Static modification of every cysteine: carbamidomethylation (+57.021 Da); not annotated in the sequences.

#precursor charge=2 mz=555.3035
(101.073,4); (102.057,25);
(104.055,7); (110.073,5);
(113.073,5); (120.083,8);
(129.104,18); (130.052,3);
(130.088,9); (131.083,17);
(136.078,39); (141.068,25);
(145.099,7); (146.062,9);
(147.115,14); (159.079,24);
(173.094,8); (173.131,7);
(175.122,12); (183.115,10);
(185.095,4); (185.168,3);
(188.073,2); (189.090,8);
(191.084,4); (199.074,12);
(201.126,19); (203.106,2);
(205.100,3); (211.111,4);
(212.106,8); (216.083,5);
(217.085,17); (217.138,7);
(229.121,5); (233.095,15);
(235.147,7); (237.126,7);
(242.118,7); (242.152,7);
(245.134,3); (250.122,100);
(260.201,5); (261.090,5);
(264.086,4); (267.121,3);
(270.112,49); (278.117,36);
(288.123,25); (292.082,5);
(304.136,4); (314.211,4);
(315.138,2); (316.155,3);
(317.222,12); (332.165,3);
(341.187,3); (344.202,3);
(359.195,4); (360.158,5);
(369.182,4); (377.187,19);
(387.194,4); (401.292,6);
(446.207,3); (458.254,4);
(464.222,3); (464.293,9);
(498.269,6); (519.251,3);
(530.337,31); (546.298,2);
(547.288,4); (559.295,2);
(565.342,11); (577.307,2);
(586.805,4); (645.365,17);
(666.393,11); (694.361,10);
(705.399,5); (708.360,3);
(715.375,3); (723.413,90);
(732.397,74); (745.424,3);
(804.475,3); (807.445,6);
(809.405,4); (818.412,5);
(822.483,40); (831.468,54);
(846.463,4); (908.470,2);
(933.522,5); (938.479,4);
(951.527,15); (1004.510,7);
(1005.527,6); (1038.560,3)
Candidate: ASEVGTTFGIK
ID confidence: confident
Formula: C49H80N12O17
Mass error: +14.4 ppm
Bond coverage: 10 of 10
Protein match: DsbA family protein (RAK27_08750, A0AAW9JT19)
Residues: 8-18
Taxon: Carnobacterium maltaromaticum
Measured neutral mass: 1108.592 Da
Marked peaks:
102.057 E immonium
120.083 F immonium
129.104 y1-H2O+
130.088 y1-NH3+
131.083 a2+
141.068 b2-H2O+
147.115 y1+
159.079 b2+
260.201 y2+
270.112 b3-H2O+
288.123 b3+
316.155 int. SEV
317.222 y3+
359.195 a4+
369.182 b4-H2O+
387.194 b4+
464.293 y4+
546.298 precursor-H2O++
565.342 y5+
666.393 y6+
705.399 y7-H2O+
723.413 y7+
804.475 y8-H2O+
822.483 y8+
933.522 y9-H2O+
951.527 y9+
1038.560 y10+

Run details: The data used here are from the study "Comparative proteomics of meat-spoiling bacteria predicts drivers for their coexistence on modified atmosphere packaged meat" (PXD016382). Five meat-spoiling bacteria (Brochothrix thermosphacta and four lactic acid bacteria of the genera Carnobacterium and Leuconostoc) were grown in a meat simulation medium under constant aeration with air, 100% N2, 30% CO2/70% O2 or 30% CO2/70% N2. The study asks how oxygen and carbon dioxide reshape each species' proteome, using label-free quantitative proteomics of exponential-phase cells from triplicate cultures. Conditions of this sample: material: bacterial cells; medium: meat simulation medium; time: exponential growth phase. The protein sample was treated with trypsin for digestion. The peptide ions were fragmented by HCD; the mass spectrometer was Q Exactive HF-X.